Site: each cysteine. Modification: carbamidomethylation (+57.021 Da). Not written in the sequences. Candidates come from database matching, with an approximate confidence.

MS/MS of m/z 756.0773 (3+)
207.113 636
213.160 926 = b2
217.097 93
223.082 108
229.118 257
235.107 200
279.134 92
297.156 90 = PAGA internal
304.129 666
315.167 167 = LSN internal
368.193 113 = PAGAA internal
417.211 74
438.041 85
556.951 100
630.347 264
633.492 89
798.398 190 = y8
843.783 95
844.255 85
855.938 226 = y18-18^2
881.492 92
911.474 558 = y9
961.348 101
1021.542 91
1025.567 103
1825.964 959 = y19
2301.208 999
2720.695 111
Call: LVVEPAGAASLAYLLSNGHQAGK, probability 60%

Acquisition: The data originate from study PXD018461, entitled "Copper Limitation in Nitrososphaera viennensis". The sample under study is from Nitrososphaera viennensis EN76. Biomass filtered, bead-beating lysis, TRIzol protein extraction, methanol/acetone wash, in-solution Lys-C/trypsin digestion, desalting; 0.5 µg peptides on EASY-Spray C18, label-free DDA HCD on Q Exactive Plus. Sample details: strain: EN76; material: cells; treatment: copper limitation (TETA chelator); time: 13 days; extract: TRIzol protein extract. The peptides come from proteins digested with trypsin. Source instrument: Q Exactive Plus. Where isotope peaks gave a fragment's charge, it was converted to its singly charged m/z.